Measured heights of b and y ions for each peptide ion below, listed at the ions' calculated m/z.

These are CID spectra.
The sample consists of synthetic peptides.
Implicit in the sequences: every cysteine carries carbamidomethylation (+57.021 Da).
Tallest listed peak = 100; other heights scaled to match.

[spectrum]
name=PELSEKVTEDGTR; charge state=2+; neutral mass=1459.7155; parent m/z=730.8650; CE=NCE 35
#	Product m/z	INTENSITY	Ion
1	1363.670	1	y12
2	1286.611	3	b12
3	1234.627	23	y11
4	1185.563	3	b11
5	1128.542	62	b10
6	1121.543	45	y10
7	1034.511	29	y9
8	1013.515	18	b9
9	905.469	59	y8
10	884.472	11	b8
11	783.425	29	b7
12	777.374	100	y7
13	684.356	29	b6
14	682.339	27	y12++
15	678.305	90	y6
16	617.817	100	y11++
17	593.285	3	b11++
18	577.258	16	y5
19	564.775	7	b10++
20	561.275	11	y10++
21	556.261	23	b5
22	507.261	3	b9++
23	453.238	6	y8++
24	448.215	26	y4
25	427.219	12	b4
26	392.216	1	b7++
27	389.190	4	y7++
28	340.187	19	b3
29	333.188	74	y3
30	276.167	5	y2
31	227.103	20	b2

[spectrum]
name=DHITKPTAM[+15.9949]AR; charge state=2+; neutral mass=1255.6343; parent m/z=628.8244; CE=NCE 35
#	Product m/z	INTENSITY	Ion
1	1082.530	2	b10
2	1011.493	1	b9
3	1004.556	18	y9
4	891.472	51	y8
5	864.457	2	b8
6	793.420	1	b7
7	790.424	17	y7
8	692.373	3	b6
9	662.329	76	y6
10	595.320	16	b5
11	571.311	100	y10++
12	565.276	18	y5
13	541.769	3	b10++
14	506.250	2	b9++
15	502.781	14	y9++
16	467.225	21	b4
17	464.229	1	y4
18	397.214	1	b7++
19	366.177	39	b3
20	283.142	1	y5++
21	253.093	33	b2
22	246.156	1	y2

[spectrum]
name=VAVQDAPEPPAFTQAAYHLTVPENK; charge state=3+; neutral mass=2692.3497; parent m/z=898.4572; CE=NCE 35
#	Product m/z	INTENSITY	Ion
1	1883.965	1	y17
2	1593.791	1	b16
3	1522.754	1	b15
4	1471.754	1	y13
5	1370.706	1	y12
6	1323.658	1	b13
7	1274.129	1	b24++
8	1262.129	1	y23++
9	1242.648	1	y11
10	1222.610	1	b12
11	1217.108	1	b23++
12	1212.595	4	y22++
13	1171.611	1	y10
14	1152.587	1	b22++
15	1148.566	21	y21++
16	1104.060	3	b21++
17	1100.573	1	y9
18	1091.052	18	y20++
19	1075.542	1	b11
20	1055.534	100	y19++
21	1007.007	1	y18++
22	1004.505	1	b10
23	1004.002	1	b19++
24	947.460	1	b18++
25	942.486	13	y17++
26	937.510	1	y8
27	845.433	1	y15++
28	810.399	2	b8
29	809.915	1	y14++
30	800.451	1	y7
31	736.381	1	y13++
32	687.367	1	y6
33	685.857	1	y12++
34	681.357	1	b7
35	586.320	1	y5
36	586.309	1	y10++
37	584.304	6	b6
38	550.790	1	y9++
39	513.267	1	b5
40	487.251	4	y4
41	469.259	1	y8++
42	398.240	1	b4
43	390.198	1	y3
44	344.187	1	y6++
45	270.181	1	b3
46	261.156	1	y2

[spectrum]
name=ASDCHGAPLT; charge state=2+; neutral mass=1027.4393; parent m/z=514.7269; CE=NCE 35
#	Product m/z	INTENSITY	Ion
1	957.409	1	y9
2	909.388	25	b9
3	870.377	7	y8
4	796.304	2	b8
5	755.350	2	y7
6	699.252	71	b7
7	628.214	1	b6
8	595.320	2	y6
9	571.193	2	b5
10	479.208	8	y9++
11	458.261	3	y5
12	455.198	100	b9++
13	435.692	9	y8++
14	434.134	1	b4
15	401.239	1	y4
16	398.656	2	b8++
17	378.179	1	y7++
18	350.129	1	b7++
19	330.202	39	y3
20	298.164	2	y6++
21	286.100	1	b5++
22	274.103	1	b3
23	233.150	2	y2
24	159.076	2	b2

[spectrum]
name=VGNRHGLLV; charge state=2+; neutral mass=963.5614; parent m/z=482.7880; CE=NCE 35
#	Product m/z	INTENSITY	Ion
1	865.500	1	y8
2	847.490	1	b8
3	808.479	1	y7
4	734.406	18	b7
5	694.436	1	y6
6	621.322	4	b6
7	564.300	7	b5
8	538.335	2	y5
9	433.254	13	y8++
10	427.241	4	b4
11	424.248	100	b8++
12	404.743	3	y7++
13	367.706	53	b7++
14	344.254	1	y3
15	311.164	3	b6++
16	282.654	1	b5++
17	271.140	1	b3
18	231.170	8	y2
19	214.124	1	b4++
20	157.097	1	b2

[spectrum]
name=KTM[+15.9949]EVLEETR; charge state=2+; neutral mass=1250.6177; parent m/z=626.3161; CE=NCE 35
#	Product m/z	INTENSITY	Ion
1	1123.530	67	y9
2	1077.513	5	b9
3	1022.482	36	y8
4	976.466	62	b8
5	875.447	41	y7
6	847.423	15	b7
7	746.404	35	y6
8	718.380	9	b6
9	647.336	61	y5
10	605.296	19	b5
11	562.269	32	y9++
12	539.260	1	b9++
13	534.252	36	y4
14	511.745	6	y8++
15	506.228	6	b4
16	438.227	1	y7++
17	424.215	1	b7++
18	405.209	28	y3
19	377.185	2	b3
20	373.706	1	y6++
21	324.172	1	y5++
22	303.152	1	b5++
23	276.167	100	y2
24	230.150	6	b2